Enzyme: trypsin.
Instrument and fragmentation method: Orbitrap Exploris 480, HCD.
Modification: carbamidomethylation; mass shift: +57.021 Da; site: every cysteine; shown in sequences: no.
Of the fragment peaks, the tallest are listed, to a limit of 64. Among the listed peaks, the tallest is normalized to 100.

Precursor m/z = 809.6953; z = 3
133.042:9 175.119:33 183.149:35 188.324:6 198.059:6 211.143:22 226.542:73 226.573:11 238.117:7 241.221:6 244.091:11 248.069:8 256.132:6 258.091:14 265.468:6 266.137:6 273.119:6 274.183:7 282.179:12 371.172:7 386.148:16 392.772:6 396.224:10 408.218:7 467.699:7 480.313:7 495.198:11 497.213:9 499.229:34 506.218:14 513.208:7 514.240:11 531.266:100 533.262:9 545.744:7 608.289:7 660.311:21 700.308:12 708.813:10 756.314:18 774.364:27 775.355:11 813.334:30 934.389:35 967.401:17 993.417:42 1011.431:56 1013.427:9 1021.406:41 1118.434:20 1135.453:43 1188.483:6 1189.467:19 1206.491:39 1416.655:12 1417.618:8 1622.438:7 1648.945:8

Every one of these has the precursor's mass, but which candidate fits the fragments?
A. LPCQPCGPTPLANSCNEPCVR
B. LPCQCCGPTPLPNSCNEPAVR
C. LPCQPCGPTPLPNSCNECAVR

(A)
b and y ions matched: 18 for A, 5 for B and 11 for C.

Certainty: near certain, 99%
Assignments: 133.042 (C(cam) immonium), 175.119 (y1), 183.149 (a2), 211.143 (b2), 244.091 (int NE), 248.069 (int SC), 258.091 (int PC), 266.137 (y4(2+)), 273.119 (int ANS), 274.183 (y2), 282.179 (int PLA), 371.172 (b3), 386.148 (int PCQ), 396.224 (int PLAN), 467.699 (y7(2+)), 499.229 (b4), 513.208 (int PCGPT), 514.240 (y4-NH3), 531.266 (y4), 660.311 (y5), 700.308 (y12-NH3(2+)), 708.813 (y12(2+)), 756.314 (b6), 774.364 (y6), 813.334 (b7), 934.389 (y7), 993.417 (b9-H2O), 1011.431 (b9), 1021.406 (y8), 1118.434 (y9-NH3), 1135.453 (y9), 1188.483 (y10-H2O), 1189.467 (y10-NH3), 1206.491 (y10)